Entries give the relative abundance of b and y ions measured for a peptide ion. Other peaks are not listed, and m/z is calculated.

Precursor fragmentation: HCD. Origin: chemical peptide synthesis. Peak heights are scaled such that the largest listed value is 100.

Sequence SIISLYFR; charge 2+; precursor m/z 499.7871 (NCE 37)
175.119 33 y1
201.123 52 b2
314.207 6 b3
322.187 9 y2
485.251 21 y3
598.335 23 y4
685.367 100 y5
798.451 78 y6

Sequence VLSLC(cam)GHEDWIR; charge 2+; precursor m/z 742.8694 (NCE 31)
175.119 31 y1
213.160 57 b2
300.192 37 b3
428.209 7 y6++
474.282 32 y3
536.735 54 y8++
589.309 16 y4
593.277 29 y9++
636.793 100 y10++
693.335 38 y11++
718.352 27 y5
855.411 22 y6
912.432 80 y7
1011.456 10 b9
1072.463 93 y8
1185.547 29 y9
1272.579 84 y10

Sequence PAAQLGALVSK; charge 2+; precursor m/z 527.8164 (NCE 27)
147.113 21 y1
169.097 100 b2
234.145 58 y2
240.134 53 b3
333.213 17 y3
368.193 52 b4
408.253 1 y8++
443.771 4 y9++
446.297 8 y4
479.290 2 y10++
481.277 39 b5
517.334 7 y5
538.298 5 b6
574.356 79 y6
609.336 12 b7
687.440 44 y7
722.420 16 b8
815.499 23 y8
821.488 11 b9
886.536 81 y9
908.520 3 b10
957.573 34 y10

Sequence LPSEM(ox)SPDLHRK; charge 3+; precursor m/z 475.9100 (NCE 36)
147.113 7 y1
211.144 9 b2
220.640 25 y3++
277.182 47 y4++
298.176 3 b3
303.214 30 y2
334.696 1 y5++
383.222 34 y6++
426.738 20 y7++
440.273 70 y3
500.256 19 y8++
553.357 73 y4
564.777 11 y9++
608.293 42 y10++
656.819 13 y11++
668.384 32 y5
765.437 100 y6
852.469 53 y7
873.366 4 b8
999.504 7 y8
1128.547 2 y9
1215.579 5 y10

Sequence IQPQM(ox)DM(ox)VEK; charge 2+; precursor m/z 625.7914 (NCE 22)
147.113 1 y1
242.150 52 b2
276.155 1 y2
339.203 1 b3
375.224 1 y3
467.261 1 b4
505.220 100 y8++
522.259 1 y4
569.249 3 y9++
614.297 1 b5
637.286 1 y5
729.324 1 b6
784.322 1 y6
876.359 1 b7
912.380 1 y7
975.427 1 b8
1009.433 74 y8
1104.470 1 b9

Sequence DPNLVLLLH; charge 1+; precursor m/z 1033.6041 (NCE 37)
156.077 68 y1
213.087 18 b2
269.161 27 y2
327.130 82 b3
382.245 10 y3
440.214 100 b4
495.329 8 y4
539.282 71 b5
594.397 2 y5
652.366 36 b6
765.451 7 b7
918.577 1 y8

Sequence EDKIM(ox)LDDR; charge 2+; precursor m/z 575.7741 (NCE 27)
175.119 27 y1
245.077 2 b2
290.146 100 y2
373.172 13 b3
389.692 3 y6++
405.173 15 y3
453.739 61 y7++
486.256 21 b4
511.253 40 y8++
518.257 24 y4
633.291 6 b5
665.292 72 y5
746.375 2 b6
778.376 47 y6
861.402 22 b7
906.471 6 y7
976.429 7 b8

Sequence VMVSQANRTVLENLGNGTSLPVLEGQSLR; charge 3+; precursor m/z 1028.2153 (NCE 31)
175.119 9 y1
231.116 21 b2
288.203 2 y2
330.185 5 b3
375.235 4 y3
417.217 2 b4
494.256 3 b9++
499.785 10 y9++
543.790 2 b10++
545.275 1 b5
560.315 21 y5
616.312 3 b6
664.853 3 b12++
689.358 11 y6
721.875 2 b13++
778.417 5 b14++
802.442 22 y7
886.456 5 b8
901.510 6 y8
987.504 8 b9
998.563 100 y9
1086.572 19 b10
1091.568 2 b21++
1111.647 9 y10
1198.679 16 y11
1199.656 24 b11
1299.727 6 y12
1328.699 13 b12
1356.748 11 y13
1442.742 9 b13
1555.826 7 b14
1612.848 4 b15

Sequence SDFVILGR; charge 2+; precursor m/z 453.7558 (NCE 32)
175.119 10 y1
203.066 21 b2
229.658 1 y4++
232.140 14 y2
279.192 1 y5++
345.224 30 y3
350.135 26 b3
352.726 1 y6++
449.203 4 b4
458.309 100 y4
557.377 52 y5
562.287 1 b5
704.445 30 y6
819.472 3 y7

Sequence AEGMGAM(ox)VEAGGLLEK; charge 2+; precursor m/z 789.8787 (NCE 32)
147.113 31 y1
201.087 34 b2
258.108 100 b3
276.155 24 y2
389.239 19 y3
446.170 5 b5
502.324 8 y4
517.208 11 b6
531.779 8 y10++
567.297 6 y11++
616.366 37 y6
661.328 10 y13++
687.404 49 y7
816.446 63 y8
915.515 59 y9
1062.550 33 y10
1133.587 12 y11
1190.609 40 y12
1378.671 10 y14

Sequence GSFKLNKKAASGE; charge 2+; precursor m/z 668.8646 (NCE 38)
145.061 41 b2
148.060 86 y1
205.082 98 y2
292.114 75 y3
363.151 23 y4
420.224 24 b4
434.188 15 y5
452.274 20 b8++
487.793 26 b9++
523.304 100 y10++
523.311 100 b10++
533.308 94 b5
562.283 96 y6
566.827 28 b11++
596.838 31 y11++
640.354 15 y12++
647.351 27 b6
690.378 58 y7
775.446 19 b7
804.421 90 y8
903.541 11 b8
917.505 97 y9
974.578 14 b9
1045.600 44 y10
1045.615 44 b10
1192.668 4 y11

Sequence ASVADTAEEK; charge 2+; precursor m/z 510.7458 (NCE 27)
147.113 6 y1
159.076 21 b2
258.145 13 b3
276.155 5 y2
329.182 9 b4
405.198 5 y3
431.711 22 y8++
475.227 4 y9++
476.235 6 y4
577.283 12 y5
692.310 40 y6
745.336 4 b8
763.347 100 y7
862.415 34 y8
949.447 4 y9